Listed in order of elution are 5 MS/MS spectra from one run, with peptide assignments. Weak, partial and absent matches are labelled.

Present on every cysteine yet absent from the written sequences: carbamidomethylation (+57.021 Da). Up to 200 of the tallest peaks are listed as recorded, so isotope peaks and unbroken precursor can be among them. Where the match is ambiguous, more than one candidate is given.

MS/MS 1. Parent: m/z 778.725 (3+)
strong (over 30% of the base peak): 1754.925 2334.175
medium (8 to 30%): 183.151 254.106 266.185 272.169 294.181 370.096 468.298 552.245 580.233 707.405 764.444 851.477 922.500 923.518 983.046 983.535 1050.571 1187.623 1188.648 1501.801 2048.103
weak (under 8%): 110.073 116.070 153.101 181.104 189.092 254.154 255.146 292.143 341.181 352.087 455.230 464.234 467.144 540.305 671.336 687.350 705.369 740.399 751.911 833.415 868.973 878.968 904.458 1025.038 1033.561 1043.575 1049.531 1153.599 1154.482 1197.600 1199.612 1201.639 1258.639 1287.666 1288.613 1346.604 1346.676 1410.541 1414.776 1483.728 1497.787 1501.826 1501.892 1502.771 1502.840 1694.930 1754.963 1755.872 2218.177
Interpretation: S(+79.97)TTPIPGVSNLHQASGPAAPVPR, probability 0.45; else STT(+79.97)PIPGVSNLHQASGPAAPVPR, probability 0.45; else ST(+79.97)TPIPGVSNLHQASGPAAPVPR, probability 0.10
Localization is not certain.
Marked peaks for the first candidate:
1754.925 y18
2334.175 precursor
1187.623 y12
580.233 b5
1050.571 y11
983.046 y20++
552.245 a5
2048.103 y21-H2O
922.500 y10
764.444 y8
370.096 b3
294.181 int(PVP)
851.477 y9
272.169 y2
468.298 y4
1501.801 y15
868.973 y18-H2O++
352.087 b3-H2O
255.146 y2-NH3
341.181 int(PGVS)
1025.038 y21-NH3++
1033.561 y21++
110.073 immonium H
1414.776 y14

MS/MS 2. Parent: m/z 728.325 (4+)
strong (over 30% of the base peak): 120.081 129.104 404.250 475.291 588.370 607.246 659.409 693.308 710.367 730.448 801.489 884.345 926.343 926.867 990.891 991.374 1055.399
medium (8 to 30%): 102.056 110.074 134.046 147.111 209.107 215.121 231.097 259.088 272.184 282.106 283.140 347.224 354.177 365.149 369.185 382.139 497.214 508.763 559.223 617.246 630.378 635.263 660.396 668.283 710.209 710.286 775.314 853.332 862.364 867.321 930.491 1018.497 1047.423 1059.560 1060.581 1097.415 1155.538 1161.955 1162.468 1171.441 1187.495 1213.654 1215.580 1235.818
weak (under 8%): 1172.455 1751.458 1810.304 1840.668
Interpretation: HSSANGNSEVNGKS(+79.97)SDAEEEAAAIASAVK, probability 0.45; else HSSANGNSEVNGKSS(+79.97)DAEEEAAAIASAVK, probability 0.40; else another sequence or form, probability 0.15
Localization is not certain.
Marked peaks for the first candidate:
475.291 y5
730.448 y8
659.409 y7
588.370 y6
404.250 y4
129.104 y1-H2O
801.489 y9
884.345 b9
990.891 b19++
926.343 b18++
1055.399 b20++
497.214 b5
668.283 b7
867.321 b9-NH3
1161.955 b23++
102.056 immonium E
853.332 b17-NH3++
147.111 y1
1059.560 y11
365.149 b4-H2O
1215.580 y25-H3PO4++

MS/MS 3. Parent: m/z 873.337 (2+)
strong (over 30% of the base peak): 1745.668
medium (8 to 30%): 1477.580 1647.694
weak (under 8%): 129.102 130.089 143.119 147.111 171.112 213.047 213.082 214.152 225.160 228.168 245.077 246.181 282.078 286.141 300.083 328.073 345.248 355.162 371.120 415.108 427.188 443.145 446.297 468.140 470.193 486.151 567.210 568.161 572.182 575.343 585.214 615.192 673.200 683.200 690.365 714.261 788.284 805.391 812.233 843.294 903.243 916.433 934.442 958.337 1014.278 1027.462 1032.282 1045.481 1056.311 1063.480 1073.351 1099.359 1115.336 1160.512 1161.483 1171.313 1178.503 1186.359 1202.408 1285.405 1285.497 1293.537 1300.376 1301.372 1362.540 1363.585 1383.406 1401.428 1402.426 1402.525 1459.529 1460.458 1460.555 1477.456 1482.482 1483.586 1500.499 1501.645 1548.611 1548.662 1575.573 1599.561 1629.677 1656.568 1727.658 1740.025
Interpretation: VADS(+79.97)DDEEDDETVVK, probability 0.99
Chemical formula: C66H105N16O37P
Backbone bonds with an ion: 13 of 14
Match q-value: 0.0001
Marked peaks:
1745.668 precursor
1477.580 y13-H3PO4
934.442 y8
805.391 y7
1063.480 y9
246.181 y2
1178.503 y10
690.365 y6
446.297 y4
683.200 b6
575.343 y5
1293.537 y11
147.111 y1
470.193 b5-H3PO4
585.214 b6-H3PO4
714.261 b7-H3PO4
1045.481 y9-H2O
345.248 y3
1362.540 y12-H3PO4
1599.561 b14
1548.611 y14-H3PO4
843.294 b8-H3PO4
788.284 y13++
171.112 b2
1500.499 b13
1460.555 y12
286.141 b3
916.433 y8-H2O
143.119 a2
568.161 b5
812.233 b7
129.102 y1-H2O
1056.311 b9
958.337 b9-H3PO4
1171.313 b10
1300.376 b11
1482.482 b13-H2O
1575.573 y13
1202.408 b11-H3PO4
1401.428 b12
1402.525 b13-H3PO4
355.162 b4-H3PO4
1383.406 b12-H2O
1073.351 b10-H3PO4
130.089 y1-NH3
1161.483 y10-NH3
245.077 int(DE)
1160.512 y10-H2O
1402.426 b12 isotope
1301.372 b11 isotope

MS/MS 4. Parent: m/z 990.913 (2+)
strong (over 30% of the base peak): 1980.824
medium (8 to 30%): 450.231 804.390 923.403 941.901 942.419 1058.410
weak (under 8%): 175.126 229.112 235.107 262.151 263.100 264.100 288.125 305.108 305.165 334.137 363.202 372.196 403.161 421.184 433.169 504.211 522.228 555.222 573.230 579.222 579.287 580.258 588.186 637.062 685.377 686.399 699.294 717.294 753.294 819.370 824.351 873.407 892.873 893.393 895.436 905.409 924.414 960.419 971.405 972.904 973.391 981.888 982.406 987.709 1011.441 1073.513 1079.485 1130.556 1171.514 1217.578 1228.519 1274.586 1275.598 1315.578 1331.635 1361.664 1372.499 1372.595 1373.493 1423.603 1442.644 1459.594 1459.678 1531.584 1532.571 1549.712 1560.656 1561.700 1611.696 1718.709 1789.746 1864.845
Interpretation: DFASTSGSGLSS(+79.97)PQESTSR, probability 0.95
Chemical formula: C76H122N23O37P
Backbone bonds with an ion: 13 of 18
Marked peaks:
1980.824 precursor
1058.410 y9
450.231 y4
923.403 b10
804.390 y7
1372.595 y13
1228.519 y11
905.409 b10-H2O
235.107 a2
960.419 y9-H3PO4
982.406 precursor-NH3++
1171.514 y10
1459.594 y14
504.211 b5-H2O
1274.586 y13-H3PO4
981.888 precursor-H2O++
262.151 y2
263.100 b2
334.137 b3
824.351 y16++
873.407 y8-H3PO4
1315.578 y12
1560.656 y15
753.294 b8
363.202 y3
522.228 b5
1073.513 y10-H3PO4
1079.485 b12-H3PO4
1130.556 y11-H3PO4
1531.584 b15
403.161 b4-H2O
1217.578 y12-H3PO4
1549.712 y16-H3PO4
1718.709 y17
1275.598 y13-H3PO4 isotope

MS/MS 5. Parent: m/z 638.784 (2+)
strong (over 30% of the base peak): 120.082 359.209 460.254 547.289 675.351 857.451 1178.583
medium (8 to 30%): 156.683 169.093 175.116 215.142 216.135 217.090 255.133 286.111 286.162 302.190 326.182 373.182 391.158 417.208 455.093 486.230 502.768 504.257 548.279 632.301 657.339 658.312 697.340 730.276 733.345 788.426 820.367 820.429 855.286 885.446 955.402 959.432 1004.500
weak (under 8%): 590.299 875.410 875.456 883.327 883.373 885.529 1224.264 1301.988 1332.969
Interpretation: SSFS(+79.97)LQSTPSR, probability 0.80; else SS(+79.97)FSLQSTPSR, probability 0.15
Localization is not certain.
Marked peaks for the first candidate:
547.289 y5
675.351 y6
359.209 y3
857.451 y8-H3PO4
120.082 immonium F
460.254 y4
730.276 b6
502.768 y9-H3PO4++
1004.500 y9-H3PO4
391.158 b4-H3PO4
504.257 b5-H3PO4
632.301 b6-H3PO4
788.426 y7
658.312 y6-NH3
175.116 y1
657.339 y6-H2O
820.367 b8-H3PO4

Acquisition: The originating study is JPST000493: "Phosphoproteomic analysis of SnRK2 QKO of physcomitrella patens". The study looks for phosphoproteins that act downstream of SnRK2 protein kinases in abscisic acid (ABA) signalling in the moss Physcomitrella patens. Phosphoproteomes of a SnRK2 quadruple knockout mutant were measured by label-free LC-MS/MS, presumably alongside wild type. Phosphopeptide analysis by LC-MS/MS on a TripleTOF 5600; identification with Mascot and label-free quantification with Skyline. Conditions of this sample: organism: Physcomitrella patens. For digestion, trypsin was used. Instrument for these spectra: TripleTOF 5600.